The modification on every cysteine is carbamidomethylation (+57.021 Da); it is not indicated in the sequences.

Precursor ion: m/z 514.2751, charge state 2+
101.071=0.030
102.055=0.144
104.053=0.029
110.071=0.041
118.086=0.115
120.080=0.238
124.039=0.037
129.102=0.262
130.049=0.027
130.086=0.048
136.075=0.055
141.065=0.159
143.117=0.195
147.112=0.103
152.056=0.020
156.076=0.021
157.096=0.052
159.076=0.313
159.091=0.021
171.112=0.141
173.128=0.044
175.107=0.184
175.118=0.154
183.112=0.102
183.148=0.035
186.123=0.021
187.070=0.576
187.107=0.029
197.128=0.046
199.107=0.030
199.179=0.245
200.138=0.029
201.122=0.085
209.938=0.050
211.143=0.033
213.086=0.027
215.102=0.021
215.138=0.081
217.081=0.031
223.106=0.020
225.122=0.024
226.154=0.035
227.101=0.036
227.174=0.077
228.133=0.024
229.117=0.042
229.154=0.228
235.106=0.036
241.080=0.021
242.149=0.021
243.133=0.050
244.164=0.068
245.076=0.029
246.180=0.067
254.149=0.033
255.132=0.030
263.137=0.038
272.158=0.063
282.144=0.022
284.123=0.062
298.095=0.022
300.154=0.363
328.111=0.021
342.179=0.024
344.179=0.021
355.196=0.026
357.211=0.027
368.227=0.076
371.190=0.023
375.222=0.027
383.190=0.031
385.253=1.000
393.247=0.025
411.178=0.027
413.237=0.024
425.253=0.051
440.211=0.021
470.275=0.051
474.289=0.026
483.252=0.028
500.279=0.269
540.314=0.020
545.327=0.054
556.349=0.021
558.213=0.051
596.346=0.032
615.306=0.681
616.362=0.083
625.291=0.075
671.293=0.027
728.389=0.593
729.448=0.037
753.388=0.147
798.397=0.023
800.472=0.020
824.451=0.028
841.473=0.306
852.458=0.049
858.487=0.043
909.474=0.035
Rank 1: GELLDDPLR
Probability correct: 0.99
PTMs: none
Monoisotopic mass: 1026.5346 Da
Error: +1.0 ppm
Share of listed intensity explained: 57%
Bond coverage: 6 of 8
Measured neutral mass: 1026.536 Da
Residues the ladder does not order: G1-E2, P7-L8
Matched peaks: 175.118 is y(1) +R; 385.253 is y(3) +PL; 500.279 is y(4) +D; 615.306 is y(5) +D; 728.389 is y(6) +L; 841.473 is y(7) +L; 187.070 is b(2) +GE; 300.154 is b(3) +L; 413.237 is b(4) +L; 368.227 is y(3)-NH3; 483.252 is y(4)-NH3; 824.451 is y(7)-NH3; 282.144 is b(3)-H2O; 159.076 is a(2); 272.158 is a(3); 183.148 is int(PL-CO); 199.179 is int(LL-CO); 201.122 is int(LD-CO); 211.143 is int(PL); 213.086 is int(DP); 215.138 is int(EL-CO); 225.122 is int(EL-H2O); 227.174 is int(LL); 229.117 is int(LD); 243.133 is int(EL); 328.111 is int(DDP); 102.055 is E immonium

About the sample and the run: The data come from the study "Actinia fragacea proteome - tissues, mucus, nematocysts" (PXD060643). The origin of the sample is Actinia fragacea. Conditions of this sample: extract: SDT buffer protein extract, trypsin digest. Digested with trypsin. Instrument for these spectra: Q Exactive HF.